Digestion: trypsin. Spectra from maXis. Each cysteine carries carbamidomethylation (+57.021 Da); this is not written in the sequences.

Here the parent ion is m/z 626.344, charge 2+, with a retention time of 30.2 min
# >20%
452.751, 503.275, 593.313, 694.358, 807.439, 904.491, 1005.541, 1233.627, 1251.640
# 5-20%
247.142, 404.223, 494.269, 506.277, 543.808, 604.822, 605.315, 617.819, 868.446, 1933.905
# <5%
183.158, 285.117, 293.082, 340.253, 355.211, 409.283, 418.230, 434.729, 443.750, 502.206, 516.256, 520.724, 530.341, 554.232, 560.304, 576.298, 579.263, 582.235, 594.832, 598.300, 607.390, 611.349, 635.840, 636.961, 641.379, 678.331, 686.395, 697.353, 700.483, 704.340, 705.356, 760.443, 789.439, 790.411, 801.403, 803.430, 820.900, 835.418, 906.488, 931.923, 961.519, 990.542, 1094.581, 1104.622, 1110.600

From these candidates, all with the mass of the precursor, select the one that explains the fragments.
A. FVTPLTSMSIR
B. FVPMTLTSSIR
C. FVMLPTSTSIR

A, i.e. FVTPLTSMSIR. Matched fragment ions of the b and y series: 11 for A, 5 for B and 4 for C.

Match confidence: 0.99
Fragment assignments: 247.142 -> b2, 404.223 -> y7++, 443.750 -> y8-H2O++, 452.751 -> y8++, 494.269 -> y9-H2O++, 503.275 -> y9++, 506.277 -> y4, 543.808 -> y10-H2O++, 593.313 -> y5, 617.819 -> p-NH3++, 694.358 -> y6, 789.439 -> y7-H2O, 790.411 -> y7-NH3, 807.439 -> y7, 904.491 -> y8, 1005.541 -> y9, 1104.622 -> y10